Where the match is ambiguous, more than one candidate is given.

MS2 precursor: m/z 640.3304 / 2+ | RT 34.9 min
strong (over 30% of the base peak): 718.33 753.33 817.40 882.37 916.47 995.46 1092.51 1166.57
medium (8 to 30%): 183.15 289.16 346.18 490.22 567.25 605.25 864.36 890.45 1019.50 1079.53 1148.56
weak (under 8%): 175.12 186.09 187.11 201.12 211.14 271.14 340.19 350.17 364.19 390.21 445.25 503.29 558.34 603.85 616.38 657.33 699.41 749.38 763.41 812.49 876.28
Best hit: ISYVVLDEADR, near certain
PTMs: none; Calculated monoisotopic mass: 1278.6456 Da; Error: +0.5 ppm; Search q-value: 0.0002; Source protein: RNA helicase (CHLRE_03g158750v5, A0A2K3DW82); Position in protein: 271-281; Stretches of unproven order: E8-D10
Fragment assignments:
  175.12 y1
  490.22 y4
  605.25 y5
  718.33 y6
  817.40 y7
  916.47 y8
  1079.53 y9
  1166.57 y10
  201.12 b2
  364.19 b3
  1148.56 y10-H2O
  346.18 b3-H2O
  445.25 b4-H2O
  350.17 int SYV

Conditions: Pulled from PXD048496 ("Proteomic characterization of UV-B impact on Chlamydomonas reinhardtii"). Sample from Chlamydomonas reinhardtii. The sample: material: cells, membrane-enriched pellet; treatment: UV-B; time: 16 h; medium: High Salt Medium. Proteolytic enzyme: trypsin. Measured on Q Exactive HF.